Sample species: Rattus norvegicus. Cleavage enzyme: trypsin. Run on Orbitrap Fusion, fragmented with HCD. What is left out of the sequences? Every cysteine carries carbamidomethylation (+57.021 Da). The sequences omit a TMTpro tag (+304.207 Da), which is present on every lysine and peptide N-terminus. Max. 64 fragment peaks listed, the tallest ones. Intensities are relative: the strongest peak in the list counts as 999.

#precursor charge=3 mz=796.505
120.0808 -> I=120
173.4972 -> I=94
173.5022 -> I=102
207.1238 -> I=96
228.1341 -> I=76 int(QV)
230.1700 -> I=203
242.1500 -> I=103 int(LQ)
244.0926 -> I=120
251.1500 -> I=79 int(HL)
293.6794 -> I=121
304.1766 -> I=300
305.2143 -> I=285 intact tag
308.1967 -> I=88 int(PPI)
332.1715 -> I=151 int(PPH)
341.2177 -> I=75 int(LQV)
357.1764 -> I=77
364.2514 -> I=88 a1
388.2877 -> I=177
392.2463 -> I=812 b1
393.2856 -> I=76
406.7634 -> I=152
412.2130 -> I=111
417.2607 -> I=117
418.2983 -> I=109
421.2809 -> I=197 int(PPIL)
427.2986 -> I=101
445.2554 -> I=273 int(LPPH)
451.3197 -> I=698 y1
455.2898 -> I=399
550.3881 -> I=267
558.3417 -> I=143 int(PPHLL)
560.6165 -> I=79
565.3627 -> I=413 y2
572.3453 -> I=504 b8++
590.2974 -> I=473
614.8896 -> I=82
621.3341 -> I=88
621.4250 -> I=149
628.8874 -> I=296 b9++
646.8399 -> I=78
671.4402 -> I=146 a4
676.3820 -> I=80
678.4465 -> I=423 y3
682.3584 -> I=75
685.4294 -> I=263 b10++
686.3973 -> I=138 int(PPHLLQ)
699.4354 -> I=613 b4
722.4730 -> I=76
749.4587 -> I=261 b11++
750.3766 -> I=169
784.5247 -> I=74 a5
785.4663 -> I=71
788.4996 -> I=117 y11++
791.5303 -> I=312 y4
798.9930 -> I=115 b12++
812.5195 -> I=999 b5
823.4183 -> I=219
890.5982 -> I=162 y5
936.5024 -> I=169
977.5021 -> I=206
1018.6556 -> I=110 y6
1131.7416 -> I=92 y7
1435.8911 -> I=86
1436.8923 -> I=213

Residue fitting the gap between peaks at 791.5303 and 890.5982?
Peak-to-peak difference 99.0679; matches valine (V), residue mass 99.0684.

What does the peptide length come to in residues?
16 residues.

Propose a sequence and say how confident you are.
1. SPPILPPHLLQVILNK | 99%